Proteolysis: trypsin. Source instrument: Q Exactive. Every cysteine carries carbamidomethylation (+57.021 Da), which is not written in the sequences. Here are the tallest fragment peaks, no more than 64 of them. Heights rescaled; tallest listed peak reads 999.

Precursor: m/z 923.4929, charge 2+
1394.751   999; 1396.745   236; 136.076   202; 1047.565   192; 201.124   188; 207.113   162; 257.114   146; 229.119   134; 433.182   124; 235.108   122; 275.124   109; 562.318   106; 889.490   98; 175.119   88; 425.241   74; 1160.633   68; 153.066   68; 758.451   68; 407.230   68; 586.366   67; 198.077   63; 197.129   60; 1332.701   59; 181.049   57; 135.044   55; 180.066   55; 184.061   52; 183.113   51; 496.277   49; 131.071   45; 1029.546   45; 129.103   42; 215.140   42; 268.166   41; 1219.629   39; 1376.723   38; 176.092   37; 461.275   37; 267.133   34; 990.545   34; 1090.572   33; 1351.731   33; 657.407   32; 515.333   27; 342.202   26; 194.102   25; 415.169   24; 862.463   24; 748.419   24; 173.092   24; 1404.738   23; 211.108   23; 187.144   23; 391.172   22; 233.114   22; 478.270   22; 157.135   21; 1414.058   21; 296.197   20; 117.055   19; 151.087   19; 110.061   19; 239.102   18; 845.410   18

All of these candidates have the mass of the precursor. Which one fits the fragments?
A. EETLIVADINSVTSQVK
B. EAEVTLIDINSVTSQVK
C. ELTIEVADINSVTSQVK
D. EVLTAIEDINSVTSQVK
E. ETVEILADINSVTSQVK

Answer: D
b and y ion matches: 5 for A, 5 for B, 5 for C, 9 for D and 5 for E.

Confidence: 99%
Fragment assignments:
y1-H2O 129.10
a2 201.12
b2-H2O 211.11
b2 229.12
b3 342.20
b4-H2O 425.24
y4 461.28
b5-H2O 496.28
y5 562.32
y7 748.42
y8 862.46
y10 1090.57
y11 1219.63
y12 1332.70